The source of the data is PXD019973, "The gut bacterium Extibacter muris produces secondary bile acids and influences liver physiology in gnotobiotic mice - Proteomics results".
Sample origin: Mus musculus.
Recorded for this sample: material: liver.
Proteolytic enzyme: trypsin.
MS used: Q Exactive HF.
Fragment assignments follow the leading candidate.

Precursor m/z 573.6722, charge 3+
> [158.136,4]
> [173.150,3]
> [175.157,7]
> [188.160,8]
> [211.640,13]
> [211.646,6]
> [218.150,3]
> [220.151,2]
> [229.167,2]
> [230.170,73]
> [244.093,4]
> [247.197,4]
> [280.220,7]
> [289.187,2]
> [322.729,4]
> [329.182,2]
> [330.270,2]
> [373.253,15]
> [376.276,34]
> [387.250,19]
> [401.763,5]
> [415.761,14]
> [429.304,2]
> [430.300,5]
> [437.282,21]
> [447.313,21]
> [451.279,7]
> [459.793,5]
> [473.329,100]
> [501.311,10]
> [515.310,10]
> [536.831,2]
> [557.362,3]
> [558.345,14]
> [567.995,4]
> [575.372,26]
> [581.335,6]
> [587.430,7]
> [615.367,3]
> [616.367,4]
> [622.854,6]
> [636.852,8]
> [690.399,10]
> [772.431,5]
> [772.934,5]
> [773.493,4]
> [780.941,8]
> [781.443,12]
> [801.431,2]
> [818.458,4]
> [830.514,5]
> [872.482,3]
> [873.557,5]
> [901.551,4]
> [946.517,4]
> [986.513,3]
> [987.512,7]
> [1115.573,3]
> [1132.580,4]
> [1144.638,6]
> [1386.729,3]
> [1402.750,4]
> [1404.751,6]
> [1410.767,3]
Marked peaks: 376.28 y1 | 447.31 y2 | 575.37 y3 | 690.40 y4 | 818.46 y5 | 946.52 y7 | 1132.58 y9 | 587.43 b1 | 322.73 b2^2 | 773.49 b3 | 387.25 b3^2 | 830.51 b4 | 415.76 b4^2 | 901.55 b5 | 451.28 b5^2 | 515.31 b6^2 | 1144.64 b7 | 636.85 b8^2 | 429.30 y2-18 | 557.36 y3-18 | 558.35 y3-17 | 801.43 y5-17 | 873.56 a5 | 568.00 parent-17^3 | 244.09 int GEG | 230.17 whole tag
Peptide call: (+229.16)-K(+229.16)GEGAQN(+0.98)QAK(+229.16) (confident, 99%)
Chemical formula: C65[13C]12H130N17[15N]3O23
Monoisotopic mass: 1717.9931 Da
Mass error: +1.0 ppm
Matched intensity: 49%
Bonds covered: 9 of 9
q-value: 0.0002
Source protein: Ribosome-binding protein 1 (Rrbp1, Q99PL5)
Organism: Mus musculus
Neutral mass: 1717.995 Da
Order not fixed by the main ion series: none